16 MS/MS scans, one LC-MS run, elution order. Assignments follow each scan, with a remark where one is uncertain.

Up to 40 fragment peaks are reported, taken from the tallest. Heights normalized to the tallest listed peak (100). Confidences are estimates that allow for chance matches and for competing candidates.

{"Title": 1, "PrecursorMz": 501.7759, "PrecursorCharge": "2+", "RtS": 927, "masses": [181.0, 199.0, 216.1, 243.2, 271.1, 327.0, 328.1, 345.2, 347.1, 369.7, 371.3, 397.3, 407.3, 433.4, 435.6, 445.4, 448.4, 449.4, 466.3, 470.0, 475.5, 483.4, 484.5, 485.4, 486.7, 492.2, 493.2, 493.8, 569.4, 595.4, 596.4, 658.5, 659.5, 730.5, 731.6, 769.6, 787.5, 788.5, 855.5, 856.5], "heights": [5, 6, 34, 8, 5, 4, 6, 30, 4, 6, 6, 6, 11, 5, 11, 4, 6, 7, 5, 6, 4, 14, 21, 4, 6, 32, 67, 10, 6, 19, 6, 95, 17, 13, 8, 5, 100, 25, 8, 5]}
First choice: SQEPLTTVK (0.99)
Elemental formula: C43H75N11O16
Theoretical neutral mass: 1001.5393 Da
Mass error: -2.1 ppm
Precursor neutral mass: 1001.537 Da
Termini: one end was not made by the enzyme
Identified fragments: 199.0 is b2-NH3, 216.1 is b2, 327.0 is b3-H2O, 328.1 is b3-NH3, 345.2 is b3, 448.4 is y4, 493.2 is parent-H2O^2, 658.5 is y6, 659.5 is y6 M+1, 769.6 is y7-H2O, 787.5 is y7, 788.5 is y7 M+1

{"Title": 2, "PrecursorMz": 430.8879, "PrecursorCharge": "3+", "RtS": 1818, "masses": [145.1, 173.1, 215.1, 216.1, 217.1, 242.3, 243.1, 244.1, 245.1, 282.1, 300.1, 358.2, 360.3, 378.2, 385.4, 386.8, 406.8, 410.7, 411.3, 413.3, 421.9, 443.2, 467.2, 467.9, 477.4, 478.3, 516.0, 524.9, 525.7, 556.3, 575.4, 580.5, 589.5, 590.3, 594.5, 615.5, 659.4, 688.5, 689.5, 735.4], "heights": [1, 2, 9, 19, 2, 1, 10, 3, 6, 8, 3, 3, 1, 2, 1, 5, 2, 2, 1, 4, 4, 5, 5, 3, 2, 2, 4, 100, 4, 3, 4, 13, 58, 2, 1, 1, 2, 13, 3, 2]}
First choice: IEDLTYLHRM (0.99)
Elemental formula: C57H91N15O17S
Theoretical neutral mass: 1289.6438 Da
Mass error: -1.5 ppm
Precursor neutral mass: 1289.642 Da
Termini: one end was not made by the enzyme
Identified fragments: 215.1 is a2, 243.1 is b2, 358.2 is b3, 410.7 is y6^2, 443.2 is y3, 467.2 is y7^2, 524.9 is y8^2, 556.3 is y4, 580.5 is y9-H2O^2, 589.5 is y9^2

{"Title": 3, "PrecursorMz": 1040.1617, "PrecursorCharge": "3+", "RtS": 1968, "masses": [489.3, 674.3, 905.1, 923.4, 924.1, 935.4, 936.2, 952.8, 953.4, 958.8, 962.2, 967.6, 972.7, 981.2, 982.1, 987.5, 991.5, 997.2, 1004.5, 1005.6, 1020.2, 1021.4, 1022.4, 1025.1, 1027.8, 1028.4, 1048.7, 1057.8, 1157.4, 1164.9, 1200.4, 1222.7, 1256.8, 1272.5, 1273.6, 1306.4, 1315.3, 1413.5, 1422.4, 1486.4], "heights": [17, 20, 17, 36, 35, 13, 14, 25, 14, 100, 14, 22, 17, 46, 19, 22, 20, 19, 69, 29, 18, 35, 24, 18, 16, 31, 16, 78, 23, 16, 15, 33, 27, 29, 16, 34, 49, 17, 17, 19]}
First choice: EDVYVLAHDDDRTERLADNTN(+0.98)ANTIGAK selected as M+1 (0.60); else EDVYVLAHDDDRTERLADN(+0.98)TNANTIGAK selected as M+1 (0.15); else another sequence or form (0.25)
Precursor neutral mass: 3117.463 Da (M+1 peak)
Identified fragments (best match): 489.3 is y5, 674.3 is y7, 923.4 is y17^2, 958.8 is y26^3, 967.6 is b26^3, 981.2 is y18^2, 987.5 is y10-NH3, 997.2 is y27^3, 1004.5 is y10, 1005.6 is y10 M+1, 1048.7 is b18-H2O^2, 1057.8 is b18^2, 1157.4 is b10, 1164.9 is y21^2 or b20^2, 1200.4 is y22^2, 1222.7 is b21^2, 1256.8 is y23^2, 1272.5 is b11, 1273.6 is b11 M+1, 1306.4 is y24^2, 1315.3 is b23^2, 1422.4 is b25^2, 1486.4 is b27^2

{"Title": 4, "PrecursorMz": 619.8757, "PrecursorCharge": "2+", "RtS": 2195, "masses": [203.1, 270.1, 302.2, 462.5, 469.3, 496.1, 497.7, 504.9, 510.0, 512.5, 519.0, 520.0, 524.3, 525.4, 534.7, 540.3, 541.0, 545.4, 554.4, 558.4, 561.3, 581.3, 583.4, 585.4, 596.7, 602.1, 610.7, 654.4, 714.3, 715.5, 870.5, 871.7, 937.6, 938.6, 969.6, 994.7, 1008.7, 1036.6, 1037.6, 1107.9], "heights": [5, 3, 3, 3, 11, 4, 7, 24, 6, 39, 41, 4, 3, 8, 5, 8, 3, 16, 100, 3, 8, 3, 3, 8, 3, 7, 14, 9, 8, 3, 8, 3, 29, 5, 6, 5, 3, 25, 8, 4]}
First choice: GIVVREPSVVAL (0.99)
Elemental formula: C56H99N15O16
Theoretical neutral mass: 1237.7394 Da
Mass error: -2.1 ppm
Precursor neutral mass: 1237.737 Da
Termini: one end was not made by the enzyme
Identified fragments: 203.1 is y2, 270.1 is b3, 302.2 is y3, 469.3 is b9^2, 519.0 is b10^2, 525.4 is b5, 545.4 is b11-H2O^2, 554.4 is b11^2, 585.4 is y6, 610.7 is parent-H2O^2, 654.4 is b6, 714.3 is y7, 715.5 is y7 M+1, 870.5 is y8, 871.7 is y8 M+1, 937.6 is b9, 938.6 is b9 M+1, 969.6 is y9, 1008.7 is a10, 1036.6 is b10, 1037.6 is b10 M+1

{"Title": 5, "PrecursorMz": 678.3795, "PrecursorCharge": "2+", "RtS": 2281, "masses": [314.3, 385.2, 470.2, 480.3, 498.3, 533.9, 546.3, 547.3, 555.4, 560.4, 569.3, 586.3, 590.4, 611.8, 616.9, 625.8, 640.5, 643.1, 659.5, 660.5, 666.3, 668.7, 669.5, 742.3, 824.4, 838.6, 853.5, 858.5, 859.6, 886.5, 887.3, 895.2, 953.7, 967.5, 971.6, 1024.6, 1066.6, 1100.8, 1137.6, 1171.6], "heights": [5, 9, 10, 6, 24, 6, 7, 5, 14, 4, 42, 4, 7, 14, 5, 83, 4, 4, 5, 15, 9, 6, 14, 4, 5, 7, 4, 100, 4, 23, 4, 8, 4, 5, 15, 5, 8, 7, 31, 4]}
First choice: ALAELPSREGLLS (0.99)
Elemental formula: C59H102N16O20
Theoretical neutral mass: 1354.7456 Da
Mass error: -0.9 ppm
Precursor neutral mass: 1354.744 Da
Termini: one end was not made by the enzyme
Identified fragments: 314.3 is y3-H2O, 385.2 is b4, 470.2 is a5, 480.3 is b5-H2O, 498.3 is b5, 569.3 is b11^2, 586.3 is y11^2, 625.8 is b12^2, 643.1 is y12^2, 669.5 is parent-H2O^2, 838.6 is b8, 858.5 is y8, 859.6 is y8 M+1, 953.7 is y9-H2O, 967.5 is b9, 971.6 is y9, 1024.6 is b10, 1100.8 is y10, 1137.6 is b11, 1171.6 is y11

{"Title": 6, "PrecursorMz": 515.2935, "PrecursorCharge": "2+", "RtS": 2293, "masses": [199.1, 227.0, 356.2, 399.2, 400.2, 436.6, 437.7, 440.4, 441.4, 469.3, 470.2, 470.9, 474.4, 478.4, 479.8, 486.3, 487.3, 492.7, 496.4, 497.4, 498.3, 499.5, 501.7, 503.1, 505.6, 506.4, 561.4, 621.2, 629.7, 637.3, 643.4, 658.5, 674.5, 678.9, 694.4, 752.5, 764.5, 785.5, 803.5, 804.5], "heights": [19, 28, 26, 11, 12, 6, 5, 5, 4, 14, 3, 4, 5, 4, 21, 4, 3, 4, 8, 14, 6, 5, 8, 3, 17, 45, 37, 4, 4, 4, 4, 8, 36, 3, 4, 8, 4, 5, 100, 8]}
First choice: (+26.02)-AEEISTLIK (0.55); else another sequence or form (0.45)
Precursor neutral mass: 1028.572 Da
Identified fragments: 199.1 is a2, 227.0 is b2, 356.2 is b3, 469.3 is b4, 470.2 is b4 M+1, 474.4 is y4, 506.4 is parent-H2O^2, 561.4 is y5, 674.5 is y6, 752.5 is b7-H2O, 785.5 is y7-H2O, 803.5 is y7, 804.5 is y7 M+1

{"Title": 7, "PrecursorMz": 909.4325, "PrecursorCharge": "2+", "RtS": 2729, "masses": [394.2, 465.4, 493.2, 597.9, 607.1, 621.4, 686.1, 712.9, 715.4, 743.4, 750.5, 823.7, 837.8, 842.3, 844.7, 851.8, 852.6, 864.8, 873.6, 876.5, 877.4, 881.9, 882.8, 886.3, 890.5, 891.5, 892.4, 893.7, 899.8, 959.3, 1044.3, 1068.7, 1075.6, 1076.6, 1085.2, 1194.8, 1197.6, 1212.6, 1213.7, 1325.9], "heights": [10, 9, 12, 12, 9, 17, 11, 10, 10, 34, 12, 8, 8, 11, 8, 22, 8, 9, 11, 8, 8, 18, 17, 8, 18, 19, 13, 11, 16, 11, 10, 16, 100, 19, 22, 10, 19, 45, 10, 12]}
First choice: DYDVIHPLDQ(+0.98)PFTEK (0.99)
Elemental formula: C83H120N18O28
Theoretical neutral mass: 1816.8519 Da
Mass error: -0.8 ppm
Precursor neutral mass: 1816.850 Da
Identified fragments: 394.2 is b3, 493.2 is b4, 607.1 is y10^2, 621.4 is y5, 715.4 is a6, 743.4 is b6, 750.5 is y6, 1068.7 is b9, 1075.6 is y9, 1076.6 is y9 M+1, 1197.6 is b10, 1212.6 is y10, 1213.7 is y10 M+1, 1325.9 is y11

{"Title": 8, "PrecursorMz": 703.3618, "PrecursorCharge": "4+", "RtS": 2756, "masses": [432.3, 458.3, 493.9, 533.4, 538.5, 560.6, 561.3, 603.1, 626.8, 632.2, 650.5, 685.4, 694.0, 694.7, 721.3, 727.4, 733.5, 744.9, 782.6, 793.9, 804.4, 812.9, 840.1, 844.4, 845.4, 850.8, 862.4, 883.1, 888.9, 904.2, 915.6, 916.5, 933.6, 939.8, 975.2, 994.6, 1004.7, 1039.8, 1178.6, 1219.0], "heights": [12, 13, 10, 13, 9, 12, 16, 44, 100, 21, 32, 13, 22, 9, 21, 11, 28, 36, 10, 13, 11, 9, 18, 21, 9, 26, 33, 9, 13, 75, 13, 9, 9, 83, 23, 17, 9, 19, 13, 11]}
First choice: SGGFVEVRPDHVTILAQAAETAEGIDK (0.90)
Elemental formula: C122H196N34O42
Theoretical neutral mass: 2809.4246 Da
Mass error: -2.3 ppm
Precursor neutral mass: 2809.418 Da
Termini: one end was not made by the enzyme
Identified fragments: 432.3 is y4, 560.6 is b16^3, 561.3 is y5, 626.8 is b18^3, 632.2 is y6, 650.5 is b19^3, 733.5 is y7, 793.9 is b23^3, 804.4 is b15^2 or a8, 840.1 is b16^2, 844.4 is y8-H2O, 845.4 is y8-H2O M+1, 850.8 is b25^3, 862.4 is y8, 904.2 is b17^2, 933.6 is y9, 939.8 is b18^2, 975.2 is b19^2, 1004.7 is y10, 1039.8 is b20^2, 1219.0 is b24^2

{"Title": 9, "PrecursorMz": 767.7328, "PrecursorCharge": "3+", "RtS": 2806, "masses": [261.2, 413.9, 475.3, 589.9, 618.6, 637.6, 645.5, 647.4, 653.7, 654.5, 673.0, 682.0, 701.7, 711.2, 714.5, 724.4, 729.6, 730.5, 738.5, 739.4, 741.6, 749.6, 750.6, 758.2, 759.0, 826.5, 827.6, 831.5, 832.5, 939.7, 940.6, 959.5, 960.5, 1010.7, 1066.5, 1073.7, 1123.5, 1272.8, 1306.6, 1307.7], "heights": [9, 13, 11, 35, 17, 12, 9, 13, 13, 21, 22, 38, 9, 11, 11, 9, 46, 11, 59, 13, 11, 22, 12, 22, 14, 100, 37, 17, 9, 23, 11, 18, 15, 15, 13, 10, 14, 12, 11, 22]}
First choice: MERTTNFN(+0.98)AGPAALPLEVLQK (0.35); else MERTTN(+0.98)FNAGPAALPLEVLQK (0.30); else MER(+0.98)TTNFNAGPAALPLEVLQK (0.20); else another sequence or form (0.15)
Precursor neutral mass: 2300.177 Da
Identified fragments (best match): 261.2 is b2, 413.9 is y7^2, 589.9 is y11^2, 618.6 is y12^2, 637.6 is b12-H2O^2, 673.0 is b13-H2O^2, 682.0 is b13^2, 724.4 is y20^3, 729.6 is y6, 730.5 is y6 M+1, 738.5 is b14^2, 826.5 is y7, 827.6 is y7 M+1, 939.7 is y8, 940.6 is y8 M+1, 1010.7 is y9, 1066.5 is b9, 1123.5 is b10

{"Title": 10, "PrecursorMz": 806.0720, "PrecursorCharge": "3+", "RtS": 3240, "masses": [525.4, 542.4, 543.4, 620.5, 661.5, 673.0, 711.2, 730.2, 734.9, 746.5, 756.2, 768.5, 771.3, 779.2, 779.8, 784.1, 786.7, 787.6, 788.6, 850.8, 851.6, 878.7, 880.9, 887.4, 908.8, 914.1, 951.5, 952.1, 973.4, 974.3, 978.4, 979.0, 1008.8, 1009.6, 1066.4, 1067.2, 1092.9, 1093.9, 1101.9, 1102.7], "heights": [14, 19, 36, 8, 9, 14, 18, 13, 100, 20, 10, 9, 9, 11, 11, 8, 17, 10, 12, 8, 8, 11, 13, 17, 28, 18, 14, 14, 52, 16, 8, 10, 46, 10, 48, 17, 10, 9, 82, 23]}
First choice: no confident match
Precursor neutral mass: 2415.194 Da

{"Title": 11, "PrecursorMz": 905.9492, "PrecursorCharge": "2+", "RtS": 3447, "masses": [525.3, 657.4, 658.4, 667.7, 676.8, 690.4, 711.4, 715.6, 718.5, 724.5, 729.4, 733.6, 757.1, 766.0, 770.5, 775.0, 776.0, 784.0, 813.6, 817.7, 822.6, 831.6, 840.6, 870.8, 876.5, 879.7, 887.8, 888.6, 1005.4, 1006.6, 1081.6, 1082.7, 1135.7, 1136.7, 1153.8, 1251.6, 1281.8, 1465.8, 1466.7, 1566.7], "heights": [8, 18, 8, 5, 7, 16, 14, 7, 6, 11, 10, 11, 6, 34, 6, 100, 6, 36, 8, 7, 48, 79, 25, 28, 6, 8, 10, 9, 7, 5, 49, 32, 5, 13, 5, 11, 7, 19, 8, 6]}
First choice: TLEDRNFEMDTLTLL (0.98)
Elemental formula: C78H127N19O28S
Theoretical neutral mass: 1809.8819 Da
Mass error: +1.1 ppm
Precursor neutral mass: 1809.884 Da
Termini: one end was not made by the enzyme
Identified fragments: 657.4 is y6-H2O, 658.4 is y6-H2O M+1, 711.4 is b6-H2O, 724.5 is b12-H2O^2, 729.4 is b6, 733.6 is b12^2, 784.0 is b13^2, 840.6 is b14^2, 876.5 is b7, 1005.4 is b8, 1136.7 is b9, 1251.6 is b10, 1465.8 is b12, 1466.7 is b12 M+1, 1566.7 is b13

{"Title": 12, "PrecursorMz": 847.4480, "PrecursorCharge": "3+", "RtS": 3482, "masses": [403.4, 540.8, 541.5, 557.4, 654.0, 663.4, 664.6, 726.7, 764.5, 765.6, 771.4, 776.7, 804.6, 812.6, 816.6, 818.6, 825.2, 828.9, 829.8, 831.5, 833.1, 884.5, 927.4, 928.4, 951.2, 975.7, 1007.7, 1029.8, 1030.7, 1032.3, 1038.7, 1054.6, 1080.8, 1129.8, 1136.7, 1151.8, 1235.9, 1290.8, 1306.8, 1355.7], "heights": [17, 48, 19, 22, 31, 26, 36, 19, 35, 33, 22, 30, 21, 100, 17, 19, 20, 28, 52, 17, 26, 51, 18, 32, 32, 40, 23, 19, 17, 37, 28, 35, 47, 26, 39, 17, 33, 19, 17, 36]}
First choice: DLVILESM(+57.02)EFPEPVIDVAIEPK (0.15); else DLVILESME(+57.02)FPEPVIDVAIEPK (0.10); else DLVILE(+57.02)SMEFPEPVIDVAIEPK (0.10); else D(+57.02)LVILESMEFPEPVIDVAIEPK (0.05); else another sequence or form (0.60)
Precursor neutral mass: 2539.322 Da
Identified fragments (best match): 540.8 is y10^2, 557.4 is y5, 654.0 is y12^2, 771.4 is y7, 828.9 is b14^2, 884.5 is y8, 1080.8 is y10, 1306.8 is y12

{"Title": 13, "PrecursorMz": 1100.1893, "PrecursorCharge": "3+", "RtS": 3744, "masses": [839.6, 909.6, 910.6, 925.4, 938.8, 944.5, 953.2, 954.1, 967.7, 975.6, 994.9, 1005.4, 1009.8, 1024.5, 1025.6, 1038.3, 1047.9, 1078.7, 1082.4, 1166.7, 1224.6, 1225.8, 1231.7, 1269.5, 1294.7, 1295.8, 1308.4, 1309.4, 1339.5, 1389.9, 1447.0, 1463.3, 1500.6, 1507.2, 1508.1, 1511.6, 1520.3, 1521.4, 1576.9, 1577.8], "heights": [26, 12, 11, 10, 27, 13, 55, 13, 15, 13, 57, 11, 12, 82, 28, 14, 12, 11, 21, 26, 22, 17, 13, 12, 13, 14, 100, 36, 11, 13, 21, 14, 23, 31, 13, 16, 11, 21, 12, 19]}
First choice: SVLPGPTWTEGVASYMEGAAQAAGQDTDTFIK (0.90)
Elemental formula: C145H220N36O50S
Theoretical neutral mass: 3297.5500 Da
Mass error: -1.2 ppm
Precursor neutral mass: 3297.546 Da
Termini: one end was not made by the enzyme
Identified fragments: 839.6 is y7, 967.7 is y8 or b19^2, 1024.5 is y9, 1025.6 is y9 M+1, 1038.3 is y20^2, 1078.7 is y10-NH3 or y21-H2O^2, 1166.7 is y11 or b24^2, 1224.6 is b12, 1225.8 is b12 M+1, 1294.7 is y12, 1295.8 is b13, 1447.0 is b29^2, 1500.6 is y29^2, 1520.3 is b30^2, 1576.9 is b31^2

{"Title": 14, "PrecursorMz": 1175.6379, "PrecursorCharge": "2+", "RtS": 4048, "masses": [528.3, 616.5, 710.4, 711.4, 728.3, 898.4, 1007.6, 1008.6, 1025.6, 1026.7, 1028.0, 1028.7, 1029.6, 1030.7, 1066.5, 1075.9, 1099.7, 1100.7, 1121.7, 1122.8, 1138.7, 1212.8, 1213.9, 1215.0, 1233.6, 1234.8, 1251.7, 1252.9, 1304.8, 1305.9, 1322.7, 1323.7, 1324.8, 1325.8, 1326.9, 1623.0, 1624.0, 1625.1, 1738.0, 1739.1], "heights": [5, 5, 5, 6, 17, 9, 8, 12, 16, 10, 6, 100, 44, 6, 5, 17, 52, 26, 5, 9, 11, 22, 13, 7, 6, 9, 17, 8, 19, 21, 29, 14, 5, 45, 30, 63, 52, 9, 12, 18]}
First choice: TVQGNLDPSILLAPWEVIEQK (0.90)
Elemental formula: C107H172N26O33
Theoretical neutral mass: 2349.2580 Da
Mass error: +1.4 ppm
Precursor neutral mass: 2349.261 Da
Identified fragments: 616.5 is y5, 710.4 is b7-H2O, 711.4 is b7-NH3, 728.3 is b7, 1007.6 is b10-H2O, 1008.6 is b10-NH3, 1025.6 is b10, 1026.7 is b10 M+1, 1028.7 is y8, 1029.6 is y8 M+1, 1075.9 is y19^2, 1099.7 is y9, 1100.7 is y9 M+1, 1121.7 is b11-NH3, 1138.7 is b11, 1212.8 is y10, 1213.9 is y10 M+1, 1233.6 is b12-H2O, 1234.8 is b12-NH3, 1251.7 is b12, 1252.9 is b12 M+1, 1304.8 is b13-H2O, 1305.9 is b13-NH3, 1322.7 is b13, 1323.7 is b13 M+1, 1325.8 is y11, 1326.9 is y11 M+1, 1623.0 is y14, 1624.0 is y14 M+1, 1738.0 is y15

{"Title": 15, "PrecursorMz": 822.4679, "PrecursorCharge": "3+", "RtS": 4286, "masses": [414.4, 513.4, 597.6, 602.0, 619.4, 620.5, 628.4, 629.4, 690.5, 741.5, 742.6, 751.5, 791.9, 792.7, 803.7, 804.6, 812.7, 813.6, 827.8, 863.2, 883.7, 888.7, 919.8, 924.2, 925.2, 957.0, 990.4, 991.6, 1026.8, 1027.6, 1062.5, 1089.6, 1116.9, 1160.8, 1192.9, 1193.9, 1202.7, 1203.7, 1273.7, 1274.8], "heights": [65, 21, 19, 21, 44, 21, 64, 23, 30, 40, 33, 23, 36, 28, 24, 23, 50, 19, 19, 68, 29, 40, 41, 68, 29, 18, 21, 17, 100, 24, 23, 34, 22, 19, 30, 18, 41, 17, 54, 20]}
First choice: STGGVGDTTTLVLAPLVAALDVPVAK (0.90)
Elemental formula: C110H189N27O36
Theoretical neutral mass: 2464.3789 Da
Mass error: +1.2 ppm
Precursor neutral mass: 2464.382 Da
Termini: one end was not made by the enzyme
Identified fragments: 414.4 is y4, 513.4 is y5, 602.0 is b13^2, 628.4 is y6, 629.4 is y6 M+1, 741.5 is y7, 791.9 is b17^2, 812.7 is y8, 813.6 is y8 M+1, 827.8 is b18^2, 863.2 is b19^2, 883.7 is y9, 919.8 is b20^2, 1026.8 is b22^2, 1089.6 is b12, 1192.9 is y12, 1193.9 is y12 M+1, 1202.7 is b13, 1203.7 is b13 M+1, 1273.7 is b14, 1274.8 is b14 M+1

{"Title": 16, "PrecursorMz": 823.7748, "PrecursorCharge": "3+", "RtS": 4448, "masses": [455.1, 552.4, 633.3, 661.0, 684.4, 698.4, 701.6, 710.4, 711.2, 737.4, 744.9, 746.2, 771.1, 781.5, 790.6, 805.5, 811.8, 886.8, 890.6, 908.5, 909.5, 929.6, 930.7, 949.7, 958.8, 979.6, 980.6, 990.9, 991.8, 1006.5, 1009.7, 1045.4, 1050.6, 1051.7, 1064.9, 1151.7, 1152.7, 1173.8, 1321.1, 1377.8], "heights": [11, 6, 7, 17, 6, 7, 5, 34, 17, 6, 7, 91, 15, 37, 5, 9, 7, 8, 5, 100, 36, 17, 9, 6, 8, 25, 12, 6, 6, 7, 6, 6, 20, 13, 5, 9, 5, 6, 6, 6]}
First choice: AILANAFDIPFFVAAPLSTFDTK (0.90)
Elemental formula: C119H177N25O32
Theoretical neutral mass: 2468.2991 Da
Mass error: +1.4 ppm
Precursor neutral mass: 2468.303 Da
Termini: one end was not made by the enzyme
Identified fragments: 455.1 is y8^2, 661.0 is b12^2, 684.4 is b7-NH3, 698.4 is y6, 710.4 is b13^2, 746.2 is b14^2, 771.1 is y14^2, 781.5 is b15^2, 886.8 is b17^2, 890.6 is y8-H2O, 908.5 is y8, 909.5 is y8 M+1, 929.6 is b9, 930.7 is b9 M+1, 949.7 is y17-H2O^2, 958.8 is y17^2, 979.6 is y9, 1045.4 is b20-H2O^2, 1050.6 is y10, 1051.7 is y10 M+1, 1173.8 is b11

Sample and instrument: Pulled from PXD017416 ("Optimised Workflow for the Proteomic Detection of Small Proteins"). Organism of origin: Bacillus subtilis subsp. subtilis str. 168. Sample details: strain: 168 trp+; material: cells (intracellular proteins); extract: Lys-C digest; method: LTQ Orbitrap Elite, CID. Note that fragmentation was by CID. Fragments were measured at unit resolution, so match them within 0.5 m/z.